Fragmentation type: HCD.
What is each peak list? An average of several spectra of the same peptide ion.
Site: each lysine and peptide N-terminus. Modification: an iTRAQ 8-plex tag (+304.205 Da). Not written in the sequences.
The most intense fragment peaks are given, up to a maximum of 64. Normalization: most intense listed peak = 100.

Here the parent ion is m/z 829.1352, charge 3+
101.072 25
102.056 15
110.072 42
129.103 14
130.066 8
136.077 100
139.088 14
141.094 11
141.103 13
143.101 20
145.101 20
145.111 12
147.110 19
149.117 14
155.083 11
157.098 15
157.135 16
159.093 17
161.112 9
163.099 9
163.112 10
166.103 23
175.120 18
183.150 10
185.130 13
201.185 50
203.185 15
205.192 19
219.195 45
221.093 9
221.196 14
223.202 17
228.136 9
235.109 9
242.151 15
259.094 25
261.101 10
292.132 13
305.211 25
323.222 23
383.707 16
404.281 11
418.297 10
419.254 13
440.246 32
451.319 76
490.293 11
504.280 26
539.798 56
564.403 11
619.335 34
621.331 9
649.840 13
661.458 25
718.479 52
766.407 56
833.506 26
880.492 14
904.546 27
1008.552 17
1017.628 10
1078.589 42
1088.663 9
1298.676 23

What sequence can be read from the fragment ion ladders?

The precursor at m/z 829.1352, charge 3+, has a neutral mass of 2484.384 Da.

y ladder, read from the C-terminal end, beginning with water plus a proton (19.018):
y1 451.319: +432.301 = K(+304.21)
y2 564.403: +113.084 = L/I
y3 661.458: +97.055 = P
y4 718.479: +57.021 = G
y5 833.506: +115.027 = D
y6 904.546: +71.040 = A
y7 1017.628: +113.082 = L/I
y8 1088.663: +71.035 = A
Delta (MH+ - last y): 1396.73 = a gap, left open

b series, read from the N-terminus, starting from a proton (1.007):
b1 419.254: +418.247 = N with the terminal +304.21
b2 490.293: +71.039 = A
b3 619.335: +129.042 = E
b4 766.407: +147.072 = F
b? 1078.589: +312.182 = a gap, left open
b? 1298.676: +220.087 = a gap consistent with G + Y

From b 1298.676, y 1088.663 and the neutral mass: 99.06 = V

Partial sequence: NAEF[312.182][220.087]VALADGPLK. Mass does not tell L from I, so L stands for either.

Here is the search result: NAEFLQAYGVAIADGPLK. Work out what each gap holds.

312.182: LQA, 312.180 by calculation
220.087: YG, 220.085 by calculation
Calculated mass 2484.384 Da; observed 2484.384 Da.

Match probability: 99%
Peaks accounted for: Imm-Y at 136.077 | y1 at 451.319 | b4 at 766.407 | y4 at 718.479 | b7 at 1078.589 | b3 at 619.335 | y6 at 904.546 | y5 at 833.506 | Imm-Q at 101.072 | cleaved tag at 305.211 | y3 at 661.458 | b9 at 1298.676 | Imm-E at 102.056 | int AYG at 292.132 | b1 at 419.254 | b2 at 490.293 | y2 at 564.403 | y7 at 1017.628 | y8 at 1088.663 | int GVA at 228.136